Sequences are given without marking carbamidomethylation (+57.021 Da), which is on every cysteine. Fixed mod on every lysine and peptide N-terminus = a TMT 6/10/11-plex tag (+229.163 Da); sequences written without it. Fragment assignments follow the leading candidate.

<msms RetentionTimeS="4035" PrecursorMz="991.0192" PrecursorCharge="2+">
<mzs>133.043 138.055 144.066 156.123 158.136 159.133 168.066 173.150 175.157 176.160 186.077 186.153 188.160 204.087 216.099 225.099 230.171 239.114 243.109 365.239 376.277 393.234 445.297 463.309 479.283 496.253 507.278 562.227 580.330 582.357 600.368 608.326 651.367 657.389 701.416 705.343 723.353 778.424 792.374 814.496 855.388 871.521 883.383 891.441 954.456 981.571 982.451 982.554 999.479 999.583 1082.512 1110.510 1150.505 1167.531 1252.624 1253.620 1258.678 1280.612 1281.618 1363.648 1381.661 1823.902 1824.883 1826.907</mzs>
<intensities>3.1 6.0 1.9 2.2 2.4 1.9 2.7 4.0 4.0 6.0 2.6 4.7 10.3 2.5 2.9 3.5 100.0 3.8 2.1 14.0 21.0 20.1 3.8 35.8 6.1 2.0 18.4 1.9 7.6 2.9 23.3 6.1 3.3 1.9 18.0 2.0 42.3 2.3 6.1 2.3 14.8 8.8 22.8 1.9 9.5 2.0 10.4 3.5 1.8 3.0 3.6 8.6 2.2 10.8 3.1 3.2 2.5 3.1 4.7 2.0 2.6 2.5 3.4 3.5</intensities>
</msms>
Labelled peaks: C(cam) immonium 133.04 | int NT 216.10 | int HS 225.10 | whole tag 230.17 | int TH 239.11 | a1+ 365.24 | y1+ 376.28 | b1+ 393.23 | y2-H2O+ 445.30 | y2+ 463.31 | a2+ 479.28 | b2+ 507.28 | a3+ 580.33 | y3-H2O+ 582.36 | y3+ 600.37 | b3+ 608.33 | y4+ 701.42 | b4-H2O+ 705.34 | b4+ 723.35 | y5+ 814.50 | a5+ 855.39 | y6+ 871.52 | b5+ 883.38 | a6+ 954.46 | y7-H2O+ 981.57 | b6+ 982.45 | y7-NH3+ 982.55 | y7+ 999.58 | a7+ 1082.51 | b7+ 1110.51 | b8-NH3+ 1150.51 | b8+ 1167.53 | a9+ 1252.62 | a9+ iso1 1253.62 | y9+ 1258.68 | b9+ 1280.61 | b9+ iso1 1281.62 | b10-H2O+ 1363.65 | b10+ 1381.66
Candidates:
#1 YNTDCVQGLTHSK (confidence 0.99)
Modified residues: only the fixed ones
Calculated monoisotopic mass: 1980.0141 Da
Error: +4.9 ppm
Explained intensity: 85%
Bonds covered: 12 of 12
Taxon: Mus musculus
Order taken from the database: none

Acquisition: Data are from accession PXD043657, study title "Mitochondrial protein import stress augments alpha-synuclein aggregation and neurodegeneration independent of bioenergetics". Species: Mus musculus. The digestion used trypsin. The measurements were made on Orbitrap Fusion Lumos.